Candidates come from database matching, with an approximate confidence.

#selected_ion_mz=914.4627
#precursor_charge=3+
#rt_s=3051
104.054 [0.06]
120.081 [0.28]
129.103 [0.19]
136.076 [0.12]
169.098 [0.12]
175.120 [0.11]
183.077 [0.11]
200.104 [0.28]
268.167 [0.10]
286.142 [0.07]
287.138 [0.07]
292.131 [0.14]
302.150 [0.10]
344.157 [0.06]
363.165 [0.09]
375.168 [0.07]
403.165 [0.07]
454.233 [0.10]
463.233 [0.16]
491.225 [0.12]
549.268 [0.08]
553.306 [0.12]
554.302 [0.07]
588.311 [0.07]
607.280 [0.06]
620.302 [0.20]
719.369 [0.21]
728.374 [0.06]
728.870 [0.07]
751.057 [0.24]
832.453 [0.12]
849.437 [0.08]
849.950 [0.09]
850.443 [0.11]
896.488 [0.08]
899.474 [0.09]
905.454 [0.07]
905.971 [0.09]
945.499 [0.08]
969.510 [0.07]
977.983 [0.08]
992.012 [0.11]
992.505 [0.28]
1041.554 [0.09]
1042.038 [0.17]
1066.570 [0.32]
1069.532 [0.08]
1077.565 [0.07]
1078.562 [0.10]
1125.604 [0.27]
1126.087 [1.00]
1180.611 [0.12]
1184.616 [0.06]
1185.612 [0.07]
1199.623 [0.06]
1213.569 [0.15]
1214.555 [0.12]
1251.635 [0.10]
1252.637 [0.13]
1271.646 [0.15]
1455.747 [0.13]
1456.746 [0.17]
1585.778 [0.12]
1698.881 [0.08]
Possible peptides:
1) AQSGFPAVGEVLEGFAN[Deamidated]PHLVAGWMR 0.45
Precursor neutral mass: 2740.366 Da
Identified fragments: 175.120 -> y1 +R, 549.268 -> y4 +GWM, 620.302 -> y5 +A, 719.369 -> y6 +V, 832.453 -> y7 +L, 969.510 -> y8 +H, 1066.570 -> y9 +P, 1252.637 -> y11 +AN[Deamidated], 1456.746 -> y13 +GF, 728.870 -> y13++, 1585.778 -> y14 +E, 1698.881 -> y15 +L, 849.950 -> y15++, 899.474 -> y16++ +V, 992.505 -> y18++ +GE, 1042.038 -> y19++ +V, 1077.565 -> y20++ +A, 1126.087 -> y21++ +P, 1199.623 -> y22++ +F, 1271.646 -> y24++ +SG, 200.104 -> b2 +AQ, 287.138 -> b3 +S, 344.157 -> b4 +G, 491.225 -> b5 +F, 183.077 -> b2-NH3, 463.233 -> a5, 169.098 -> int(PA), 268.167 -> int(PAV), 286.142 -> int(VGE), 292.131 -> int(SGF), 454.233 -> int(PAVGE), 553.306 -> int(PAVGEV), 104.054 -> M immonium, 120.081 -> F immonium

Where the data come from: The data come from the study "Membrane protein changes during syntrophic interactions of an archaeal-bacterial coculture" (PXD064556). The study covers Nitratidesulfovibrio vulgaris str. Hildenborough and Methanococcus maripaludis S2. The protein sample was treated with trypsin for digestion. The instrument was Orbitrap Exploris 480, and the fragmentation method was HCD.